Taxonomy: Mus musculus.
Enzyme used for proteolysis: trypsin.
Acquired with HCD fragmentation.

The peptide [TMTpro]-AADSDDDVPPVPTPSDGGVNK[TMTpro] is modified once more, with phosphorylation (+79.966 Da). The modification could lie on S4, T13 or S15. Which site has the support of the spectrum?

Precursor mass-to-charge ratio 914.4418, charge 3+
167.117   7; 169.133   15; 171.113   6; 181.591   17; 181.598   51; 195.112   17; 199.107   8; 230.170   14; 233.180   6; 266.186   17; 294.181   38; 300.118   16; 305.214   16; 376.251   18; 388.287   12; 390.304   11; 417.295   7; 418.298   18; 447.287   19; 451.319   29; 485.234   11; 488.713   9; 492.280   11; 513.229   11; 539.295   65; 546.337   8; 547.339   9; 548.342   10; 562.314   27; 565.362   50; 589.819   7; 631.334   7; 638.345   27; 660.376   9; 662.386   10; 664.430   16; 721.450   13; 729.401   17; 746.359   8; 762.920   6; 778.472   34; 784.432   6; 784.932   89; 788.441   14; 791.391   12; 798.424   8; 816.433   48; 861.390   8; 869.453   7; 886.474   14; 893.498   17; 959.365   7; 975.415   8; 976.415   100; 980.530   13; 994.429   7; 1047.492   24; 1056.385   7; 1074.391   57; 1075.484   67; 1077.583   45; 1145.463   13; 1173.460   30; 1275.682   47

The modification is assigned to S4: [TMTpro]-AADS[Phospho]DDDVPPVPTPSDGGVNK[TMTpro]. The fragment evidence, y13²⁺ at 784.932, b7 at 1074.391 and y10 at 1275.682, agrees with S4 but not with T13. There is a fit between y8²⁺ at 539.295, y13²⁺ at 784.932 and b7 at 1074.391 and S4, and none between y8²⁺ at 539.295, y13²⁺ at 784.932 and b7 at 1074.391 and S15.

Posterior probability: 99%
Identified fragments: 451.319 -> y1, 565.362 -> y2, 664.430 -> y3, 721.450 -> y4, 778.472 -> y5, 893.498 -> y6, 980.530 -> y7, 1077.583 -> y8, 539.295 -> y8²⁺, 589.819 -> y9²⁺, 1275.682 -> y10, 638.345 -> y10²⁺, 784.932 -> y13²⁺, 376.251 -> b1, 447.287 -> b2, 562.314 -> b3, 959.365 -> b6, 1074.391 -> b7, 1173.460 -> b8, 631.334 -> b4-H3PO4, 746.359 -> b5-H3PO4, 861.390 -> b6-H3PO4, 976.415 -> b7-H3PO4, 1056.385 -> b7-H2O, 1075.484 -> b8-H3PO4, 1145.463 -> a8, 167.117 -> int. PP-CO, 171.113 -> int. PT-CO, 195.112 -> int. PP, 199.107 -> int. PT, 294.181 -> int. VPP, 300.118 -> int. PSD, 492.280 -> int. PPVPT, 513.229 -> int. PSDGGV, 305.214 -> whole tag